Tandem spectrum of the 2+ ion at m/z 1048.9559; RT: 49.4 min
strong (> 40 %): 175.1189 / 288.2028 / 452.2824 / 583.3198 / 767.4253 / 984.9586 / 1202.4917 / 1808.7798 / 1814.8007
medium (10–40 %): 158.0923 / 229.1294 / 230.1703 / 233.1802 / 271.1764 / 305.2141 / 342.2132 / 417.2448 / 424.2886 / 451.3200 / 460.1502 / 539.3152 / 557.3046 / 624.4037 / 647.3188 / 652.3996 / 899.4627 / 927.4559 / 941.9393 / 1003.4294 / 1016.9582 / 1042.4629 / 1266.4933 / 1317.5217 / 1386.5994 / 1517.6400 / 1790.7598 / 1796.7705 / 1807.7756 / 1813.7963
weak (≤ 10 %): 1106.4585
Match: [TMTpro]-FSLDC[Carbamidomethyl]PSC[Carbamidomethyl]DM[Oxidation]M[Oxidation]ELR
P(correct): 99%
PTMs: a TMTpro tag on the N-terminus, carbamidomethylation on C5, carbamidomethylation on C8, oxidation on M10 and oxidation on M11
Molecular formula: C79[13C]7H138N20[15N]2O30S4
Monoisotopic mass: 2095.9008 Da
Precursor mass error: -1.7 ppm
Matched intensity: 47%
Bonds covered: 9 of 13
Protein match: Cell division cycle and apoptosis regulator protein 1 (CCAR1, Q8IX12)
Organism: Homo sapiens
Observed mass: 2095.897 Da
Order not fixed by the main ion series: P6-D9
Labelled peaks: 158.09: y1-NH3+; 175.12: y1+; 271.18: y2-NH3+; 288.20: y2+; 305.21: cleaved tag; 417.24: y3+; 424.29: a1+; 452.28: b1+; 460.15: int(DC[Carbamidomethyl]PS); 539.32: b2+; 624.40: a3+; 647.32: y5-CH4SO+; 652.40: b3+; 767.43: b4+; 899.46: a5+; 927.46: b5+; 1016.96: precursor-CH4SO++; 1106.46: y9-CH4SO+; 1266.49: y10-CH4SO+; 1386.60: b9+

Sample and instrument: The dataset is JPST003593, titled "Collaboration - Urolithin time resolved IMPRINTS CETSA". This sample is of Homo sapiens origin. Experimental condition: strain: HEK293; material: cells; fraction: 8. Enzymatic digestion was performed using trypsin. Recorded with HCD fragmentation (instrument: Q Exactive).